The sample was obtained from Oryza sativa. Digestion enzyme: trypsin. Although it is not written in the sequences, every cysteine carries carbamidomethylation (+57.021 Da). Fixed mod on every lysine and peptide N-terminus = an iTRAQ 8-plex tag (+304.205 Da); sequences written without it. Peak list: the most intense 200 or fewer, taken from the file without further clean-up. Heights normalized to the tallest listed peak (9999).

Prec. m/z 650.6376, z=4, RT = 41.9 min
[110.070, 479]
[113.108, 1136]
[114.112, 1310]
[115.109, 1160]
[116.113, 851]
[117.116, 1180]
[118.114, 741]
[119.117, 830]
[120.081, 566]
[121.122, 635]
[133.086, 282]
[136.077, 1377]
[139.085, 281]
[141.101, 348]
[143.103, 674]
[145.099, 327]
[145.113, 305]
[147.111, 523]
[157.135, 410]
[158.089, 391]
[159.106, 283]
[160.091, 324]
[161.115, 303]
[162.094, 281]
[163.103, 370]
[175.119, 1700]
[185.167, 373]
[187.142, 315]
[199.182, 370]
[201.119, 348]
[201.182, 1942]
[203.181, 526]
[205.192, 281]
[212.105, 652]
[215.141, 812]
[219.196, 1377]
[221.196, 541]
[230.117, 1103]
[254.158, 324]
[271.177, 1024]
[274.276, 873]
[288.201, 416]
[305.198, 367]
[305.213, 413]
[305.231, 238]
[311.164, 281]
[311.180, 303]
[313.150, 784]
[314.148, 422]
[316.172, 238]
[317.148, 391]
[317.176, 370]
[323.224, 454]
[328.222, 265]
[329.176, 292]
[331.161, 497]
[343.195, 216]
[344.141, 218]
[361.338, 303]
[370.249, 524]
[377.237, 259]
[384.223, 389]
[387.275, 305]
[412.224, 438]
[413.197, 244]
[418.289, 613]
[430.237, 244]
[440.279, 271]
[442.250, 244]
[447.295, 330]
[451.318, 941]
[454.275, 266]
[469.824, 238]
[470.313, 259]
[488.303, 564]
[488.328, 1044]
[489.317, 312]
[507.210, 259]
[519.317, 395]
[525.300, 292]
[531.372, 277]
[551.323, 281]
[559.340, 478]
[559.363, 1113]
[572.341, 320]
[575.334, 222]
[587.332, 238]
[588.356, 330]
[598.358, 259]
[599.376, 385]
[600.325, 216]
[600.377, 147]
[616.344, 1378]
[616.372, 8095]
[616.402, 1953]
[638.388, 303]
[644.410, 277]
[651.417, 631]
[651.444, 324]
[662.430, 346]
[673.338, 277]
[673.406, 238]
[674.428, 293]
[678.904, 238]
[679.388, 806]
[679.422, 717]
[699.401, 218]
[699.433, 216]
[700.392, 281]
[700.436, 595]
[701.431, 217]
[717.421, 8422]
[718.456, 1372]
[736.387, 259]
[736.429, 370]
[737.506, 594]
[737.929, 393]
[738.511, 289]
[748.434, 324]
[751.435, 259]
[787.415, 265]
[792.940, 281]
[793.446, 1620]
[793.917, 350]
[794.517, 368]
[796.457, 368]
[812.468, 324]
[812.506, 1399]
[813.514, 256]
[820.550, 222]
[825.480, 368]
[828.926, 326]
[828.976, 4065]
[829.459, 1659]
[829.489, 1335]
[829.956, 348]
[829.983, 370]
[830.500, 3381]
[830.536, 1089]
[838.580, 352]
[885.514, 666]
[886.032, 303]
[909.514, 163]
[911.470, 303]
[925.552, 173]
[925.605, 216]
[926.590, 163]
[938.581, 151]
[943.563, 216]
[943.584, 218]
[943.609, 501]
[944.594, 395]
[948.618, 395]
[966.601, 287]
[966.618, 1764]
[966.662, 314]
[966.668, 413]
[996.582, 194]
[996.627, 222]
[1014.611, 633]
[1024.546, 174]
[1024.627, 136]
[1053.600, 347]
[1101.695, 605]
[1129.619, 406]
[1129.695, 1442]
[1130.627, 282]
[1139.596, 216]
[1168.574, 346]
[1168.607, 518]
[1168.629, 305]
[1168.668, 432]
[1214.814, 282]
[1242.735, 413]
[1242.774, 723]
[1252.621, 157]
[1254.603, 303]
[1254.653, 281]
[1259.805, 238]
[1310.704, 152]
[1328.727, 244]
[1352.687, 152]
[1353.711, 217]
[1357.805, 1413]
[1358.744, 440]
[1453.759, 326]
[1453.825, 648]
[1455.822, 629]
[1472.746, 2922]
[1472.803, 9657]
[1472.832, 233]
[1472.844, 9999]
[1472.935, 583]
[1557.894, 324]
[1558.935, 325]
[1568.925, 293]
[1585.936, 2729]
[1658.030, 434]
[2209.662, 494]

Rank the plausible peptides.
KTQYLDDIAILTGATVIR
Conf.: 99%

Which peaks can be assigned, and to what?
y1+ +R at 175.12, y2+ +I at 288.20, y3+ +V at 387.28, y4+ +T at 488.33, y5+ +A at 559.36, y6+ +G at 616.37, y7+ +T at 717.42, y8+ +L at 830.50, y9+ +I at 943.61, y10+ +A at 1014.61, y12+ +DI at 1242.74, b1+ +K at 737.51, b3+ +TQ at 966.62, b4+ +Y at 1129.70, b5+ +L at 1242.77, b6+ +D at 1357.81, b6++ at 679.39, b7+ +D at 1472.80, b8+ +I at 1585.94, b8++ at 793.45, b9++ +A at 828.98, b10++ +I at 885.51, y2-NH3+ at 271.18, y3-NH3+ at 370.25, y4-H2O+ at 470.31, y6-H2O+ at 598.36, y7-H2O+ at 699.40, y7-NH3+ at 700.39, y8-H2O+ at 812.51, y10-H2O+ at 996.63, y14-NH3+ at 1453.83, b2-H2O+ at 820.55, b3-H2O+ at 948.62, b7-NH3+ at 1455.82, internal ILT at 328.22, internal TGAT at 331.16, internal LTGA at 343.20, internal YLDD at 507.21, Imm-Y at 136.08, cleaved tag at 305.21, reporter ion at 113.11, reporter ion at 114.11, reporter ion at 115.11, reporter ion at 116.11, reporter ion at 117.12, reporter ion at 118.11, reporter ion at 119.12, reporter ion at 121.12, b1+ 13C at 738.51, y8-H2O+ 13C at 813.51

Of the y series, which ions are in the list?
y1, y2, y3, y4, y5, y6, y7, y8, y9, y10 and y12.

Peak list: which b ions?
b1, b3, b4, b5, b6, b7, b8, b9 and b10.